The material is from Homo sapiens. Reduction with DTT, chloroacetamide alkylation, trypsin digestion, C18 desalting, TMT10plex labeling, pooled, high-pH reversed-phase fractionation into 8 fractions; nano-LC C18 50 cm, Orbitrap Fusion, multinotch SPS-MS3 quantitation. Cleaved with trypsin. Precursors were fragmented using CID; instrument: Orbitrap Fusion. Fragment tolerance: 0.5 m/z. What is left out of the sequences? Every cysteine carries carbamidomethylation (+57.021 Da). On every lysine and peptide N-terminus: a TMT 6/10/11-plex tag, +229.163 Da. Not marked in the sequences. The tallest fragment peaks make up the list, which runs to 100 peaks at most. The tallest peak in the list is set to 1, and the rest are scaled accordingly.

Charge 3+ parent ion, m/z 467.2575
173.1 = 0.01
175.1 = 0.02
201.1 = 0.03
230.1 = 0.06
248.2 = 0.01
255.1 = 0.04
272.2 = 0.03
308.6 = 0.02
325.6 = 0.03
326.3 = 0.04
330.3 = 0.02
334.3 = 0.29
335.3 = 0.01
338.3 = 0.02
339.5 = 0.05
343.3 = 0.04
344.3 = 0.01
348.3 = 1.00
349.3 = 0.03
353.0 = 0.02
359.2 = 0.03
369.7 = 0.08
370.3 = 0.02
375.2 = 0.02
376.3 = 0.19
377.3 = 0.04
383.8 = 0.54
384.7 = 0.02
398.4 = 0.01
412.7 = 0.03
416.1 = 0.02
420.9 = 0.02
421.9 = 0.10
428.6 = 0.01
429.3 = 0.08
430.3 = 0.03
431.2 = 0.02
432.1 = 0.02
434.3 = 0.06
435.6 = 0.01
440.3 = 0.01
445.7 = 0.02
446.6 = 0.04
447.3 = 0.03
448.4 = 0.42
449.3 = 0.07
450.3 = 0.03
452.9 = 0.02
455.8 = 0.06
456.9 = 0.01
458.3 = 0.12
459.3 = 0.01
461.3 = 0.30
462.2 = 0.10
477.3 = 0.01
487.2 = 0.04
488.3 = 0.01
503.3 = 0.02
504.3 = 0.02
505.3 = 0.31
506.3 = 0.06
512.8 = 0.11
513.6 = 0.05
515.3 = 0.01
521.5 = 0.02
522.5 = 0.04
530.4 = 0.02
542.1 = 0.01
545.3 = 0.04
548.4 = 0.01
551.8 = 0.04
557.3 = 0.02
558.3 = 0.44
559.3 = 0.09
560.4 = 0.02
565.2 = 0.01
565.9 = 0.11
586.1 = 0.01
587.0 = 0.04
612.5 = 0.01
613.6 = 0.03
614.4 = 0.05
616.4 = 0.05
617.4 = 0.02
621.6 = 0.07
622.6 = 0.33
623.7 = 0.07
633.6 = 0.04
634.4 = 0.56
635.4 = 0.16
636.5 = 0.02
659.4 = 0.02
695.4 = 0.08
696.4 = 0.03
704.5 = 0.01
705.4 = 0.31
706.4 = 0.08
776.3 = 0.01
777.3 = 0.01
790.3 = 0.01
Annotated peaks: 376.3 [y1 +K], 505.3 [y2 +E], 634.4 [y3 +E], 705.4 [y4 +A], 421.9 [y5^2 +H], 558.3 [b3 +EAQ], 695.4 [b4 +H], 348.3 [b4^2], 383.8 [b5^2 +A], 448.4 [b6^2 +E], 530.4 [a3], 461.3 [precursor-H2O^3], 377.3 [y1 isotope], 506.3 [y2 isotope], 559.3 [b3 isotope], 635.4 [y3 isotope], 696.4 [b4 isotope], 706.4 [y4 isotope]
Candidates, best first: {"EAQHAEEK": 0.99}
Modified residues: only the fixed ones
Elemental formula: C54[13C]8H100N14[15N]2O20
Calculated monoisotopic mass: 1398.7509 Da
Precursor mass error: -0.2 ppm
Share of listed intensity explained: 60%
Bond coverage: 5 of 7
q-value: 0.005
Organism: Homo sapiens
Precursor neutral mass: 1398.751 Da
Order not fixed by the main ion series: E1-Q3